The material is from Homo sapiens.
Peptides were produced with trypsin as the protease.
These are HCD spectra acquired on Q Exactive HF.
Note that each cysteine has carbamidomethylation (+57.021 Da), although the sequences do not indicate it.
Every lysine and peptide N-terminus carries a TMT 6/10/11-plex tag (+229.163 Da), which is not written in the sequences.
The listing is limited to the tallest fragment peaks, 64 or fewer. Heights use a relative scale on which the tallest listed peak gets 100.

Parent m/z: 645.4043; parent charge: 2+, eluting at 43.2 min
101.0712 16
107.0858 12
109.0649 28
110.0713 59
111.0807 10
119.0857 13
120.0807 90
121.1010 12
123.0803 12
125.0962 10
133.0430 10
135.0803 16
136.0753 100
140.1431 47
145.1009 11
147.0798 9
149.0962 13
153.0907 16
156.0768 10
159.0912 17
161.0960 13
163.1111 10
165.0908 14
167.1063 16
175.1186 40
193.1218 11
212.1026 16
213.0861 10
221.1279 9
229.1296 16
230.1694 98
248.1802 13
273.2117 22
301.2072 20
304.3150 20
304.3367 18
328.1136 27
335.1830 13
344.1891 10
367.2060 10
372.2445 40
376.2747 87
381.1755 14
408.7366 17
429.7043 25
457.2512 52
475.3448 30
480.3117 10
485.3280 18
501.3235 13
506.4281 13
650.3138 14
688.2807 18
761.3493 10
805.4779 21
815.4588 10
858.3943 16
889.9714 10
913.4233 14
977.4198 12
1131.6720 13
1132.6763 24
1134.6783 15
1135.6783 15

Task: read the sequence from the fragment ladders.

The precursor ion at m/z 645.4043 carries charge 2+, so its neutral mass is 1288.794 Da.

The y-ion series, read from the C-terminus, with a start of 19.018 (water plus a proton):
y1 376.2747: +357.2569 = K(+229.16)
y2 475.3448: +99.0701 = V
y? 805.4779: +330.1331 = a stretch of undetermined residues
Subtract the last y ion from the whole peptide (MH+): 484.32 = possibly R + V, after taking off the terminal +229.16

Series: b; read from: N-terminus; start: a proton (1.007):
b1 301.2072: +300.1999 = A with the terminal +229.16
b2 372.2445: +71.0373 = A
b3 485.3280: +113.0835 = L/I
b? 815.4588: +330.1308 = a stretch of undetermined residues
Last b -> MH+ - H2O (whole peptide): 456.33 = possibly K(+229.16) + V

Putting the steps together: AAL[gap 330.1308]VK. This is not a full sequence. L = Leu or Ile.

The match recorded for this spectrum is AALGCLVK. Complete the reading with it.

Gap 330.1308 -> GC[Carbamidomethyl]L (330.136)
Whole peptide: calculated 1288.794 Da, measured 1288.794.

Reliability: 0.95
Assigned peaks: 230.1694: whole tag, 376.2747: y1, 372.2445: b2, 475.3448: y2, 273.2117: a1, 805.4779: y5, 301.2072: b1, 485.3280: b3, 133.0430: C(cam) immonium, 815.4588: b6